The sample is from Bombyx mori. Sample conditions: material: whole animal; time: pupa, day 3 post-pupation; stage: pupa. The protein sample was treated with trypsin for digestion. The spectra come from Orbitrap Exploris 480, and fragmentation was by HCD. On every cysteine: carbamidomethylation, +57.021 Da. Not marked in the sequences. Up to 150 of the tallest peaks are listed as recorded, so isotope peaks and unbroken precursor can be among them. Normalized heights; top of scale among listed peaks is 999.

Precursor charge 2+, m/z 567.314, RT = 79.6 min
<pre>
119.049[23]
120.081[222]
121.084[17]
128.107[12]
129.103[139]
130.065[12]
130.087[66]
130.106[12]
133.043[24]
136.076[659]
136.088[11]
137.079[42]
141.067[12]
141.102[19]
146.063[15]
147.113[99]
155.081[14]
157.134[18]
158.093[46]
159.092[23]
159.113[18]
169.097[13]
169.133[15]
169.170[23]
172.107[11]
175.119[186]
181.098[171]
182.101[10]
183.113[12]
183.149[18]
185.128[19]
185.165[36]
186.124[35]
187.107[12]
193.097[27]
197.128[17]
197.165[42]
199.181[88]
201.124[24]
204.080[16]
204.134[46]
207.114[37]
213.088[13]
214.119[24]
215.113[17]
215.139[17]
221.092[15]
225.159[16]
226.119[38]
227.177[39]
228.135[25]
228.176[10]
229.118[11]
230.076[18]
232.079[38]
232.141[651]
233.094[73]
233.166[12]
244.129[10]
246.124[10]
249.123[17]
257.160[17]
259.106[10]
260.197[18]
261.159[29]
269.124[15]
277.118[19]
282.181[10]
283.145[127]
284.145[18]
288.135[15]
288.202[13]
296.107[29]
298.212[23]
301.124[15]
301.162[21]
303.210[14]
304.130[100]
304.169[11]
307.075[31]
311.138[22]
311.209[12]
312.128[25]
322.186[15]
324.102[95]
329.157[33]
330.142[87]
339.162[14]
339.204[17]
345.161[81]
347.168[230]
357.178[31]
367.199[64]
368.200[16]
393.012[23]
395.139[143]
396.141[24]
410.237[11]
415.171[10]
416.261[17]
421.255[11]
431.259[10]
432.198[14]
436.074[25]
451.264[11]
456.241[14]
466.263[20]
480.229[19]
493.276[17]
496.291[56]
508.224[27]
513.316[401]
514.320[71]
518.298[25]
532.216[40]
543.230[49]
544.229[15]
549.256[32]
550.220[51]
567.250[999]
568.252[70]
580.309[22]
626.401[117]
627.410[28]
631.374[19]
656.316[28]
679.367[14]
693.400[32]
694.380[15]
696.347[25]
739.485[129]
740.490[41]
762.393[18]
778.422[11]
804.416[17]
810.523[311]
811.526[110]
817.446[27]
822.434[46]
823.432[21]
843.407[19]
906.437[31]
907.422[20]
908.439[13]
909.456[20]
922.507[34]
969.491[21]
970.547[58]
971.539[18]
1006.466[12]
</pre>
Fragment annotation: 175.119: y1, 288.202: y2, 416.261: y4, 513.316: y5, 257.160: y5^2, 626.401: y6, 739.485: y7, 810.523: y8, 970.547: y9, 324.102: b2, 395.139: b3, 508.224: b4, 158.093: y1-17, 496.291: y5-17, 296.107: a2, 480.229: a4, 226.119: int PGA, 298.212: int ALI, 339.204: int IPGA, 345.161: int CAL, 133.043: imm C(cam), 136.076: imm Y, 137.079: imm Y M+1, 396.141: b3 M+1, 514.320: y5 M+1, 627.410: y6 M+1, 740.490: y7 M+1, 811.526: y8 M+1
Proposed peptide: YCALIPGAIR (confidence 0.99)
Modifications: only the fixed ones; Chemical formula: C51H84N14O13S; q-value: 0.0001; Precursor neutral mass: 1132.613 Da
Likely also present: YFEINVYGK, 2+, precursor 566.79. Ions: 147.113: y1, 204.134: y2, 311.138: b2, 367.199: y3, 580.309: y5, 693.400: y6, 822.434: y7